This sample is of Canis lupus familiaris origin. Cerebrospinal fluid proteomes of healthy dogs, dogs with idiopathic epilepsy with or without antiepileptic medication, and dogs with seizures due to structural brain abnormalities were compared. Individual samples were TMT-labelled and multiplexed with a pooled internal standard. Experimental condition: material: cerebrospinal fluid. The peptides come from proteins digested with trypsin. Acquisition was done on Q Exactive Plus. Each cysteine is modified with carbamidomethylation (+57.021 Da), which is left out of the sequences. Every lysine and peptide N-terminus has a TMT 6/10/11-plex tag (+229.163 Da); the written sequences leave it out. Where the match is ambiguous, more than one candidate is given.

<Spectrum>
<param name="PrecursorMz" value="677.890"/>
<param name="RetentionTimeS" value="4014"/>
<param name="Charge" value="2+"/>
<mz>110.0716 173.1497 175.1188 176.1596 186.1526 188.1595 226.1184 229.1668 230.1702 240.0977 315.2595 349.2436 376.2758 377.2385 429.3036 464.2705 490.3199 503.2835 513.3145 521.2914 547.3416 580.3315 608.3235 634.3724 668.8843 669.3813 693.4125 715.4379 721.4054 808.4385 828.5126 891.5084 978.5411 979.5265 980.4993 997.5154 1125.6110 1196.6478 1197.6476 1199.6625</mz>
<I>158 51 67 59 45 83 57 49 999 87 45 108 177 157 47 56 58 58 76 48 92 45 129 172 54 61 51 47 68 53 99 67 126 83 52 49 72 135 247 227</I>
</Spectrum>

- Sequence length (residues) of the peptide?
  Peptide length = 9 residues.

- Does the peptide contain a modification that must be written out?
  No, none.

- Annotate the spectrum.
  376.2758 -> y1 +K; 490.3199 -> y2 +N; 547.3416 -> y3 +G; 634.3724 -> y4 +S; 891.5084 -> y7 +GSI; 978.5411 -> y8 +S; 377.2385 -> b1 +F; 464.2705 -> b2 +S; 521.2914 -> b3 +G; 608.3235 -> b4 +S; 721.4054 -> b5 +I; 808.4385 -> b6 +S; 503.2835 -> b3-H2O; 349.2436 -> a1; 580.3315 -> a4; 693.4125 -> a5; 668.8843 -> parent-H2O²⁺; 669.3813 -> parent-NH3²⁺; 230.1702 -> intact tag

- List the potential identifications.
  {"FSGSISGNK": "confident"}

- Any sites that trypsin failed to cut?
  Missed cleavages: none.

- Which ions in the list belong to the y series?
  y1, y2, y3, y4, y7 and y8.

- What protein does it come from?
  Ig-like domain-containing protein (A0A8I3Q8T5), residues 81 to 89; it is shared, with other genes numbering 15.

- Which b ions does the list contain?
  b1, b2, b3, b4, b5 and b6.